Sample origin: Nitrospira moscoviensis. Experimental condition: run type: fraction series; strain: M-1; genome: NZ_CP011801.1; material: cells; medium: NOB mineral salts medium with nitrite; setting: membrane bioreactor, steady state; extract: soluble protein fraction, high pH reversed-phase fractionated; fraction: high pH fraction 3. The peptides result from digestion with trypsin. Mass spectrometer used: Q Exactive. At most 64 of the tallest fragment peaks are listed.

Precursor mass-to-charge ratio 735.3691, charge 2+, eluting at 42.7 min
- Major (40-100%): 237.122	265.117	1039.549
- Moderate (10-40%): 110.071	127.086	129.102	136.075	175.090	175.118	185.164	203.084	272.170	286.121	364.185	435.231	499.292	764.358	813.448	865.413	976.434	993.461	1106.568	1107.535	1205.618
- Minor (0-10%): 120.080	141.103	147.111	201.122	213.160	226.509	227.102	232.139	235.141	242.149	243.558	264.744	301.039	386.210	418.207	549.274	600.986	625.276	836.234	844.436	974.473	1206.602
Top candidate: TYVLQTSQNPYR (confidence 99%)
Precursor error: -5.0 ppm
Matched intensity: 58%
Cleavages seen: 8 of 11
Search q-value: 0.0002
Taxon: Nitrospira moscoviensis
Precursor neutral mass: 1468.724 Da
Order taken from the database: T1-Y2, S7-Q8, P10-Y11
Labelled peaks:
mz,ion
136.08,imm(Y)
175.12,y1
185.16,internal VL-CO
213.16,internal VL
237.12,a2
242.15,internal LQ
265.12,b2
364.19,b3
418.21,y3-NH3
435.23,y3
549.27,y4
764.36,y6
865.41,y7
976.43,y8-NH3
993.46,y8
1106.57,y9
1205.62,y10
Likely also present: AMTEPENTVLNPR (2+, m/z 736.36): b2 203.08, y2 272.17, y3 386.21, y4 499.29, y7 813.45, y9 1039.55